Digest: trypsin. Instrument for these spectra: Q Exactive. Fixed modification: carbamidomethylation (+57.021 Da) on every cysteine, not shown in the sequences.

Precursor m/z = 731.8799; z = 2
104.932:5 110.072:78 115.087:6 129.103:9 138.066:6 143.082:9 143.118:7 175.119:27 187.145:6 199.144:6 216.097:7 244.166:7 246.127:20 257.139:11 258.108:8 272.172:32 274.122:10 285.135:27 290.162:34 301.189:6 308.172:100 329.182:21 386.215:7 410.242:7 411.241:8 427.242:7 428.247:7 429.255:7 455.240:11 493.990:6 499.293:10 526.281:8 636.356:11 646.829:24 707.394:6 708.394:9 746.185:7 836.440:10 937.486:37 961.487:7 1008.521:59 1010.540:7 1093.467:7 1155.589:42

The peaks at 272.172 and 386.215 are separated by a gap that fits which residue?
Here the gap is 114.043, a match for asparagine (N) with its residue mass of 114.043.

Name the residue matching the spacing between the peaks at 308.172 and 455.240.
Between the peaks lies a gap of 147.068, matching phenylalanine (F), for which the residue mass is 147.068.

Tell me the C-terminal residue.
Residue: arginine (R).

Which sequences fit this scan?
GLHFATEAHLNPR (prob. 99%)

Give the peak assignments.
ion	m/z
imm(H)	110.072
a2	143.118
y1	175.119
int(HF-CO)	257.139
y2	272.172
int(HF)	285.135
b3-H2O	290.162
b3	308.172
y3	386.215
b4	455.240
b5	526.281
y5	636.356
y11²⁺	646.829
y6	707.394
y7	836.440
y8	937.486
y9	1008.521
y10	1155.589

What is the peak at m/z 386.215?
Ion: y3. m/z: 386.215. Corresponds to the last 3 residues (NPR), charge 1+.

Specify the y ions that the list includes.
y1, y2, y3, y5, y6, y7, y8, y9, y10 and y11.

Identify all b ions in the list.
b3, b4 and b5.